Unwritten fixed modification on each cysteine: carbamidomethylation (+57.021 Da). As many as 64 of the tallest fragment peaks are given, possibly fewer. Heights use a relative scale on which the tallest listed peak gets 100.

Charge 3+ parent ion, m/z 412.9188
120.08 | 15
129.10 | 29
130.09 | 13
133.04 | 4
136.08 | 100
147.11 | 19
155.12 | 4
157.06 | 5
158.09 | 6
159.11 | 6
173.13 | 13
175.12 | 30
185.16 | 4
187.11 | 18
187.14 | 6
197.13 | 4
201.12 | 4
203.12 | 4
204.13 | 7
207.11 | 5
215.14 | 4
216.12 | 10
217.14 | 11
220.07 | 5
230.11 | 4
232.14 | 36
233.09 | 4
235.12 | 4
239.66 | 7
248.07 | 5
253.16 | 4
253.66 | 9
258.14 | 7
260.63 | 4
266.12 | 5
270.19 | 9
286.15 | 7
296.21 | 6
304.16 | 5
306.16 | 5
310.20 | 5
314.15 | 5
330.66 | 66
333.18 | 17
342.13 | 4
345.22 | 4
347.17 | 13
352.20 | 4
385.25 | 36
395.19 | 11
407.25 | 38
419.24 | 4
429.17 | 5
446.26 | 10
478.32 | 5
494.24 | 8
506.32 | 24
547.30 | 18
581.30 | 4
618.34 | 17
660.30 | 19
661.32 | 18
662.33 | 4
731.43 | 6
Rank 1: LRHVLATLGEK
Estimated confidence: very high
Also possible: none found
PTMs: none
Elemental formula: C55H97N17O15
Explained intensity: 30%
Backbone bonds with an ion: 8 of 10
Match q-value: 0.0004
Precursor neutral mass: 1235.735 Da
Annotated peaks: [(129.10, "y1-H2O"), (130.09, "y1-NH3"), (147.11, "y1"), (204.13, "b3++"), (253.16, "b2-NH3"), (253.66, "b4++"), (258.14, "y2-H2O"), (270.19, "b2"), (310.20, "b5++"), (333.18, "y3"), (407.25, "b3"), (446.26, "y4"), (478.32, "a4"), (506.32, "b4"), (547.30, "y5"), (618.34, "y6"), (731.43, "y7")]

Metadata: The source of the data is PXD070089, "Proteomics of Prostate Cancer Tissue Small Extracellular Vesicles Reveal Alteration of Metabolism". The sample derives from Mus musculus. enzyme=trypsin. Note that the data were acquired on Q Exactive HF with HCD fragmentation.